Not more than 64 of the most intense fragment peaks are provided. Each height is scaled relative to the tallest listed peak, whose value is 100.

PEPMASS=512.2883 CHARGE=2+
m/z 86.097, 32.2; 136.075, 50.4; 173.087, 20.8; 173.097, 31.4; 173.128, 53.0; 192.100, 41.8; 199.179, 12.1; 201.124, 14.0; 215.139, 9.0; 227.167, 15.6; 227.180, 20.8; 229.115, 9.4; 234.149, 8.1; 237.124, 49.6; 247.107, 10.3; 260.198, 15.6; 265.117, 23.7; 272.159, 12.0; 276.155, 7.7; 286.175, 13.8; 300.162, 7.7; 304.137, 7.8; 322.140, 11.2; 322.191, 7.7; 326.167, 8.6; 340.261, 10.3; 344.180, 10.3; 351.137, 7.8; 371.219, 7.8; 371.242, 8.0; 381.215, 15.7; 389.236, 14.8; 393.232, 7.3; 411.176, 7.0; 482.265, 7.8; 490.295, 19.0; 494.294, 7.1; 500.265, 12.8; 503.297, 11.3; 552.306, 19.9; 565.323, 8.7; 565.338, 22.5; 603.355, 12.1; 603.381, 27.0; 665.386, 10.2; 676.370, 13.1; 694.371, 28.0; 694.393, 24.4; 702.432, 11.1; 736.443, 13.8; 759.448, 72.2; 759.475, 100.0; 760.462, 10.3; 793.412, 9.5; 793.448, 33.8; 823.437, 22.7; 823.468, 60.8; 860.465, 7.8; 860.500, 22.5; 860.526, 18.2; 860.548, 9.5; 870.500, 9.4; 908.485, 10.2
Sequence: YTGVLTELK
Probability correct: 0.99
Lower-ranked matches: -
Elemental formula: C47H78N10O15 | Precursor mass error: -2.7 ppm | Bond coverage: 7 of 8 | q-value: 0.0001 | Taxon: Homo sapiens | Precursor neutral mass: 1022.562 Da | Order taken from the database: L8-K9
Peak annotations:
m/z 86.097, 32.2 "imm L/I"; 136.075, 50.4 "imm Y"; 173.087, 20.8 "unassigned"; 173.097, 31.4 "unassigned"; 173.128, 53.0 "unassigned"; 192.100, 41.8 "unassigned"; 199.179, 12.1 "unassigned"; 201.124, 14.0 "unassigned"; 215.139, 9.0 "unassigned"; 227.167, 15.6 "unassigned"; 227.180, 20.8 "unassigned"; 229.115, 9.4 "unassigned"; 234.149, 8.1 "unassigned"; 237.124, 49.6 "a2"; 247.107, 10.3 "b2-18"; 260.198, 15.6 "y2"; 265.117, 23.7 "b2"; 272.159, 12.0 "unassigned"; 276.155, 7.7 "unassigned"; 286.175, 13.8 "unassigned"; 300.162, 7.7 "unassigned"; 304.137, 7.8 "unassigned"; 322.140, 11.2 "b3"; 322.191, 7.7 "unassigned"; 326.167, 8.6 "int. LTE-18"; 340.261, 10.3 "unassigned"; 344.180, 10.3 "int. LTE"; 351.137, 7.8 "unassigned"; 371.219, 7.8 "unassigned"; 371.242, 8.0 "unassigned"; 381.215, 15.7 "unassigned"; 389.236, 14.8 "y3"; 393.232, 7.3 "unassigned"; 411.176, 7.0 "unassigned"; 482.265, 7.8 "unassigned"; 490.295, 19.0 "y4"; 494.294, 7.1 "unassigned"; 500.265, 12.8 "unassigned"; 503.297, 11.3 "unassigned"; 552.306, 19.9 "unassigned"; 565.323, 8.7 "unassigned"; 565.338, 22.5 "unassigned"; 603.355, 12.1 "unassigned"; 603.381, 27.0 "y5"; 665.386, 10.2 "unassigned"; 676.370, 13.1 "unassigned"; 694.371, 28.0 "unassigned"; 694.393, 24.4 "unassigned"; 702.432, 11.1 "y6"; 736.443, 13.8 "unassigned"; 759.448, 72.2 "y7"; 759.475, 100.0 "unassigned"; 760.462, 10.3 "unassigned"; 793.412, 9.5 "unassigned"; 793.448, 33.8 "unassigned"; 823.437, 22.7 "unassigned"; 823.468, 60.8 "unassigned"; 860.465, 7.8 "unassigned"; 860.500, 22.5 "y8"; 860.526, 18.2 "unassigned"; 860.548, 9.5 "unassigned"; 870.500, 9.4 "unassigned"; 908.485, 10.2 "unassigned"

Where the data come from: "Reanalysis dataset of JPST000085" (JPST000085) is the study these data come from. Sample species: Homo sapiens. Experimental condition: strain: 585A1 induced pluripotent stem cell line; material: cells. Digestion enzyme: trypsin. Spectra from TripleTOF 5600.